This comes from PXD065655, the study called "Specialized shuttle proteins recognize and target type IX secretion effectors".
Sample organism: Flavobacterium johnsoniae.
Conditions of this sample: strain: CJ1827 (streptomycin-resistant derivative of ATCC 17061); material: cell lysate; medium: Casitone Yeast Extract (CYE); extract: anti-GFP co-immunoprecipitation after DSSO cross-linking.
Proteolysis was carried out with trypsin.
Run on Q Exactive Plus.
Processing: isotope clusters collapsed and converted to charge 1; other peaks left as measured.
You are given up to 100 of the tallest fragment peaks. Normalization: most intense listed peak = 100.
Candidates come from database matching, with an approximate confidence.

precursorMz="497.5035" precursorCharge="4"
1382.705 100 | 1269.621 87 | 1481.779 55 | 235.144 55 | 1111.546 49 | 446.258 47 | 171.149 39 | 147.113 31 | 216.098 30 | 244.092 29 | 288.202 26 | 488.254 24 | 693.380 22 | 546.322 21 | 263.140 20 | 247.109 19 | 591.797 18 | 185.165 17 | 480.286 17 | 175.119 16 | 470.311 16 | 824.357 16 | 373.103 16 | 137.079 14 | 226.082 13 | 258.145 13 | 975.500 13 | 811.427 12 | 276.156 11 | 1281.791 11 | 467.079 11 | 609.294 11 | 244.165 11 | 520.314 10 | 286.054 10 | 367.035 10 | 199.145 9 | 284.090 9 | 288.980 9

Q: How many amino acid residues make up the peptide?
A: A total of 17 residues.

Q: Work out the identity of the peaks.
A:
147.113 → y1+
276.156 → y2+
446.258 → y4+
811.427 → y7+
1111.546 → y9+
591.797 → y10++
1269.621 → y11+
1382.705 → y12+
1481.779 → y13+
244.092 → b2+
258.145 → y2-H2O+
226.082 → b2-H2O+
216.098 → a2+
171.149 → int(VV-CO)
199.145 → int(VV)
235.144 → int(YV-CO)
263.140 → int(YV)

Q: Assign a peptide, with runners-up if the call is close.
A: NEYVVLSAHYDHIGIEK [very high, 99%]

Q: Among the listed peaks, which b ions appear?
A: b2.

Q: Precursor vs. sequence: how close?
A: theoretical_mz=497.5034; error=+0.1 ppm.

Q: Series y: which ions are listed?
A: y1, y2, y4, y7, y9, y10, y11, y12 and y13.